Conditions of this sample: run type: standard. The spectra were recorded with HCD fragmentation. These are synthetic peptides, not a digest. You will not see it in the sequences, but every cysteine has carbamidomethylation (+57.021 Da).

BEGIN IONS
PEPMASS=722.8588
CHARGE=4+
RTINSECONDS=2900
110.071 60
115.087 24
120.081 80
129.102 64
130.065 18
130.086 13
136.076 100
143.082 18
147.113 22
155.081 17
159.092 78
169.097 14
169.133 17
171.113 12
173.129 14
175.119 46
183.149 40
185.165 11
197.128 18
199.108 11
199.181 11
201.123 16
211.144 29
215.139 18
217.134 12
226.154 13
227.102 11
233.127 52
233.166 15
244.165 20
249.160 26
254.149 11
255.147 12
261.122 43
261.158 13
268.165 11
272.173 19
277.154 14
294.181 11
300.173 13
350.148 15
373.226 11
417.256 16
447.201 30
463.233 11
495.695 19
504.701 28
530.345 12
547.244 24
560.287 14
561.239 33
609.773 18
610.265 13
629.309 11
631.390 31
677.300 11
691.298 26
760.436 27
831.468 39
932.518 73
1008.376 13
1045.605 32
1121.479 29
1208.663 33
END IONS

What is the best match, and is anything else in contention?
AAAEHCHSSGLPYWLYLTAETLKNR
How sure: 0.99

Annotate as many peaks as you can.
110.071: Imm-H, 115.087: a2, 136.076: Imm-Y, 143.082: b2, 159.092: Imm-W, 171.113: int(GL), 175.119: y1, 183.149: int(LP-CO), 197.128: int(LT-H2O), 211.144: int(LP), 215.139: int(LT), 233.127: int(PY-CO), 249.160: int(LY-CO), 254.149: y6+++, 261.122: int(PY), 268.165: int(GLP), 277.154: int(LY), 300.173: int(WL), 350.148: int(YW), 417.256: y3, 447.201: int(PYW), 463.233: int(YWL), 495.695: b10-H2O++, 504.701: b10++, 530.345: y4, 560.287: int(LPYW), 561.239: b11++, 609.773: b12++, 631.390: y5, 691.298: b13++, 760.436: y6, 831.468: y7, 932.518: y8, 1045.605: y9, 1121.479: b11, 1208.663: y10

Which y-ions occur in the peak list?
y1, y3, y4, y5, y6, y7, y8, y9 and y10.